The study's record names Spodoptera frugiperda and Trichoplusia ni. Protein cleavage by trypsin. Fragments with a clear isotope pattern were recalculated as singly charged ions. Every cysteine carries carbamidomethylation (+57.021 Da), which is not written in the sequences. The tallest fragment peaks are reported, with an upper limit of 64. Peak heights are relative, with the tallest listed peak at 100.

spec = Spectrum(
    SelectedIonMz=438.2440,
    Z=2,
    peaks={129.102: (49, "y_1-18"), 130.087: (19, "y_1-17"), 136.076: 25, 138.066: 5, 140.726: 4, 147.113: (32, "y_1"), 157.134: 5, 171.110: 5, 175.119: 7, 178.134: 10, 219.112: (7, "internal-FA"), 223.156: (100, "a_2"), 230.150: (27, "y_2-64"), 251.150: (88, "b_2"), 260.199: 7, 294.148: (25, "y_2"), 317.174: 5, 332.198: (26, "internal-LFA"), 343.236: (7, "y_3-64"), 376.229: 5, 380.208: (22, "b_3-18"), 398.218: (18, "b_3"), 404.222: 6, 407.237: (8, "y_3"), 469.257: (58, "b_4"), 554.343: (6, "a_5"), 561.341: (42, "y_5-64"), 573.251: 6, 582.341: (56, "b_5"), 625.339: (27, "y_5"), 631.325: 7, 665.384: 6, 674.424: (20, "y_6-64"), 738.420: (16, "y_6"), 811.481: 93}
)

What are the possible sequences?
HLFALM[Oxidation]K
Confidence: high

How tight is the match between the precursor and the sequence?
theoretical_mz=438.2440; error=-0.1 ppm.

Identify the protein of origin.
Carnitine O-palmitoyltransferase 2, mitochondrial (LOC113497138, A0A7E5VVG3, Trichoplusia ni), residues 554 to 560.

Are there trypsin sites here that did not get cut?
No missed sites.

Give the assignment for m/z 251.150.
m/z 251.150 is due to b_2, that is, the first 2 residues (HL), charge 1+.